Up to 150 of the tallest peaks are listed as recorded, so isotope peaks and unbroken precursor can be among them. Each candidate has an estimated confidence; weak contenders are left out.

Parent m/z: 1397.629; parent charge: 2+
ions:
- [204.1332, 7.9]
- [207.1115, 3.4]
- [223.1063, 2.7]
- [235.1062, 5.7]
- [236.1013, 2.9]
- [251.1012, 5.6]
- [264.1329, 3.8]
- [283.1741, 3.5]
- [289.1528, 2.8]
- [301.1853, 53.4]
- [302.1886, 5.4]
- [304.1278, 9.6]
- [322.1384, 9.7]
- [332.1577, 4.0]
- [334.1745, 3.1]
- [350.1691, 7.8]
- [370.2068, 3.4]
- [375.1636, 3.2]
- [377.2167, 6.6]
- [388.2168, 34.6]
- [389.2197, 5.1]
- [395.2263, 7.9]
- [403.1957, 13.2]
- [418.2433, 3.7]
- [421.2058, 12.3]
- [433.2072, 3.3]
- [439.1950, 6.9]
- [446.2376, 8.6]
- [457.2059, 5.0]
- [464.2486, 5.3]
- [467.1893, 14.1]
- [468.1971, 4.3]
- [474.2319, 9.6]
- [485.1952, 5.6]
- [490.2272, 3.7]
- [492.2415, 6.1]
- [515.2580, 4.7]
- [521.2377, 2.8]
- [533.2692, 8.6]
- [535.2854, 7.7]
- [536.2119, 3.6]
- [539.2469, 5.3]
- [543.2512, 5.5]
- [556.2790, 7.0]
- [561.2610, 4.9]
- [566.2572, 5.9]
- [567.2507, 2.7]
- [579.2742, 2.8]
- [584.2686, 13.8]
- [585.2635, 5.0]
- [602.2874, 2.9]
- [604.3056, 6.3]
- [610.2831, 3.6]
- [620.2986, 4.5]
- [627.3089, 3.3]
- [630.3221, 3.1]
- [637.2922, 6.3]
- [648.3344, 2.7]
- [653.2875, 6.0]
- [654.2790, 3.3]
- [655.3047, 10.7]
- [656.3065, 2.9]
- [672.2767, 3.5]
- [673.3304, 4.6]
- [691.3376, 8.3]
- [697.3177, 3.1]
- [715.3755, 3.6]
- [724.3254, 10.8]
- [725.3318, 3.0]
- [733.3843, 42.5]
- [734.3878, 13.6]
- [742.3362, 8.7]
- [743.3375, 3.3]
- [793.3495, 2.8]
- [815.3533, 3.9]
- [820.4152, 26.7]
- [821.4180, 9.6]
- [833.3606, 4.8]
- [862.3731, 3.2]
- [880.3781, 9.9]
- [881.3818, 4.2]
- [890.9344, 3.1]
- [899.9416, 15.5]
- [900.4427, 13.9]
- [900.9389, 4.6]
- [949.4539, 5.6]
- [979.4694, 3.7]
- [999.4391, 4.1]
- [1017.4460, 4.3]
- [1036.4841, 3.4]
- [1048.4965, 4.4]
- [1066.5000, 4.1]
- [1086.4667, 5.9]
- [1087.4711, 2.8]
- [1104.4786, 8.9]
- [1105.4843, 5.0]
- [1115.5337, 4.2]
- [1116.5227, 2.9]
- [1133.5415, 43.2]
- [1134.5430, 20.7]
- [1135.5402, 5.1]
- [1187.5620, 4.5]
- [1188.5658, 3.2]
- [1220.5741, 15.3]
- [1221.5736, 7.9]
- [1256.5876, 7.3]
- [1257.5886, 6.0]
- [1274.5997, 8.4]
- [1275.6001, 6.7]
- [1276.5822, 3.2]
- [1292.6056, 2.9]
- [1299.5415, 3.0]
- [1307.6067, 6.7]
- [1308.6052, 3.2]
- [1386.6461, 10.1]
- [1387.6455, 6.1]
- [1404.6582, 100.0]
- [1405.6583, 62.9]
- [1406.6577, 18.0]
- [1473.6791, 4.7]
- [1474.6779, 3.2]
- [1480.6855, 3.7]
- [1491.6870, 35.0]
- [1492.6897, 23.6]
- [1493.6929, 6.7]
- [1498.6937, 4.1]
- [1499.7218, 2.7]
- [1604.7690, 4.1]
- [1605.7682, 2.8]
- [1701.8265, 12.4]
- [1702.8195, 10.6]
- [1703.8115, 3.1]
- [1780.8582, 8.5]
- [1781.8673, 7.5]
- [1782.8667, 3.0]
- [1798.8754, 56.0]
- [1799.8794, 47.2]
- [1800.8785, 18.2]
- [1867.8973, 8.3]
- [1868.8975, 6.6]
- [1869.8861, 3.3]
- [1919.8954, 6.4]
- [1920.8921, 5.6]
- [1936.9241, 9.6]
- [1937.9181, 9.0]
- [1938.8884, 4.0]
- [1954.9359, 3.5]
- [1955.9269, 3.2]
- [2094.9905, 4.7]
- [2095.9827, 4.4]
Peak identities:
204.1332,y2 +GK
301.1853,y3 +P
388.2168,y4 +S
535.2854,y5 +F
733.3843,y7 +PT
820.4152,y8 +S
949.4539,y9 +E
1036.4841,y10 +S
1133.5415,y11 +P
1220.5741,y12 +S
1307.6067,y13 +S
1404.6582,y14 +P
1491.6870,y15 +S
1604.7690,y16 +L
1701.8265,y17 +P
1798.8754,y18 +P
899.9416,y18(2+)
235.1062,b2 +AY
322.1384,b3 +S
485.1952,b4 +Y
584.2686,b5 +V
655.3047,b6 +A
742.3362,b7 +S
283.1741,y3-H2O
370.2068,y4-H2O
715.3755,y7-H2O
1115.5337,y11-H2O
1116.5227,y11-NH3
1386.6461,y14-H2O
1473.6791,y15-H2O
1780.8582,y18-H2O
890.9344,y18-H2O(2+)
1867.8973,y19-H3PO4
1954.9359,y20-H3PO4
304.1278,b3-H2O
467.1893,b4-H2O
566.2572,b5-H2O
637.2922,b6-H2O
724.3254,b7-H2O
1292.6056,b13-H3PO4
207.1115,a2
457.2059,a4
627.3089,a6
223.1063,internal YS-CO
251.1012,internal YS
332.1577,internal FSP
334.1745,internal YVA
350.1691,internal SYV
395.2263,internal PPLS
421.2058,internal SYVA
433.2072,internal SPTF
302.1886,y3 isotope
389.2197,y4 isotope
468.1971,b4-H2O isotope
656.3065,b6 isotope
725.3318,b7-H2O isotope
734.3878,y7 isotope
743.3375,b7 isotope
821.4180,y8 isotope
900.4427,y18(2+) isotope
900.9389,y18(2+) 2nd isotope
1134.5430,y11 isotope
1135.5402,y11 2nd isotope
1221.5736,y12 isotope
1308.6052,y13 isotope
1387.6455,y14-H2O isotope
1405.6583,y14 isotope
1406.6577,y14 2nd isotope
1474.6779,y15-H2O isotope
1492.6897,y15 isotope
1493.6929,y15 2nd isotope
1605.7682,y16 isotope
1702.8195,y17 isotope
1703.8115,y17 2nd isotope
1781.8673,y18-H2O isotope
1782.8667,y18-H2O 2nd isotope
1799.8794,y18 isotope
1800.8785,y18 2nd isotope
1868.8975,y19-H3PO4 isotope
1869.8861,y19-H3PO4 2nd isotope
1955.9269,y20-H3PO4 isotope
Leading candidate: AYSYVASSS(ph)PPLSPSSPSESPTFSPGK
Match confidence: fairly high, 85%
Competing matches: AYSYVASS(ph)SPPLSPSSPSESPTFSPGK [very low, 15%]
Chemical formula: C121H181N28O46P
Bonds covered: 22 of 26
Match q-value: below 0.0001
Precursor neutral mass: 2793.243 Da
Stretches of unproven order: A1-Y2, S8-S9, P21-T22, G26-K27

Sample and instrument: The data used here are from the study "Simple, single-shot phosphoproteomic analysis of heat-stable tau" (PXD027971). The study's record names Macaca mulatta and Rattus norvegicus. Recorded for this sample: material: dorsolateral prefrontal cortex; time: 15.5 years of age; age group: young; extract: heat-stable fraction, TiO2 phosphopeptide enrichment. Proteins were digested with trypsin. Mass spectrometer used: Q Exactive.